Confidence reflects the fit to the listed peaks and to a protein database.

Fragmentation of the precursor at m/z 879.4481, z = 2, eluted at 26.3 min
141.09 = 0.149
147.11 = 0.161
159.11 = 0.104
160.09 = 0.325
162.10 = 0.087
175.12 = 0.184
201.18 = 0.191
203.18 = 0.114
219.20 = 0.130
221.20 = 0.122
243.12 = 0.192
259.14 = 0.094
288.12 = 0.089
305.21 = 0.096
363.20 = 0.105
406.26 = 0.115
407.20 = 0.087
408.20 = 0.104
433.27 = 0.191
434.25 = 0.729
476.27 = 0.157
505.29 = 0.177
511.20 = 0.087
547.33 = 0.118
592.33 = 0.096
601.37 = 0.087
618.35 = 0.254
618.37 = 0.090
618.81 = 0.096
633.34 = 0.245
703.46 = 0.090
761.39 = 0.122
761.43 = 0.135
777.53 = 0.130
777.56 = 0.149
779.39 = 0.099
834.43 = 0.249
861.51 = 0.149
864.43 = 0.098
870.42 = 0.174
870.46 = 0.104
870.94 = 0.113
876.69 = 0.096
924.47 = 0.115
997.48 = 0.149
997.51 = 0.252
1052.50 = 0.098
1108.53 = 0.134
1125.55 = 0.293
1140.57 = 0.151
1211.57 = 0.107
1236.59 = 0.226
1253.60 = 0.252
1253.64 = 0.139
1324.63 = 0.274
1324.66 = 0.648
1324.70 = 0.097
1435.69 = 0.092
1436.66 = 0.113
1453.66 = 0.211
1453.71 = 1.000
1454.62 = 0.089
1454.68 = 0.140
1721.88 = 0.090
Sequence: (itraq8)-EAQQYSEALASTR [confident, 99%]
PTMs: an iTRAQ 8-plex tag on the N-terminus
Calculated monoisotopic mass: 1756.8898 Da
Matched intensity: 45%
Cleavages seen: 10 of 12
Protein: Golgi-associated plant pathogenesis-related protein 1 (Glipr2, Q9CYL5)
Location: 38-50
Order taken from the database: S6-E7, S11-T12
Fragment ions: 175.12 = y1, 259.14 = y2-NH3, 288.12 = int. SEA, 305.21 = cleaved tag, 363.20 = y3, 406.26 = a1, 434.25 = b1, 505.29 = b2, 547.33 = y5, 618.37 = y6, 633.34 = b3, 761.39 = b4, 834.43 = y8, 870.46 = precursor-H2O^2, 870.94 = precursor-NH3^2, 924.47 = b5, 997.48 = y9, 1108.53 = y10-NH3, 1125.55 = y10, 1140.57 = b7, 1211.57 = b8, 1236.59 = y11-NH3, 1253.60 = y11, 1324.63 = y12, 1324.66 = b9

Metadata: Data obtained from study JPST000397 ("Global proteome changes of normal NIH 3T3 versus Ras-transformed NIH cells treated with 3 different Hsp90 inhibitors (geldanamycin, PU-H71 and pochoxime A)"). The sample was sourced from Mus musculus. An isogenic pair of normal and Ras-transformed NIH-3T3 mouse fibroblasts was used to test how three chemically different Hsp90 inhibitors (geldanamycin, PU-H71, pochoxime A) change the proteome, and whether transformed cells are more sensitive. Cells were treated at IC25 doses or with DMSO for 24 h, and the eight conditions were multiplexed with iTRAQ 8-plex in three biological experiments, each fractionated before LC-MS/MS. Conditions of this sample: material: cultured fibroblast cells; time: 24 h treatment; medium: DMEM with 10% fetal bovine serum; mixed in run: normal NIH-3T3 and Ras-transformed NIH-3T3 cells treated with vehicle (DMSO), geldanamycin, PU-H71 or pochoxime A. Proteins were digested with trypsin. Analysis was carried out on TripleTOF 5600.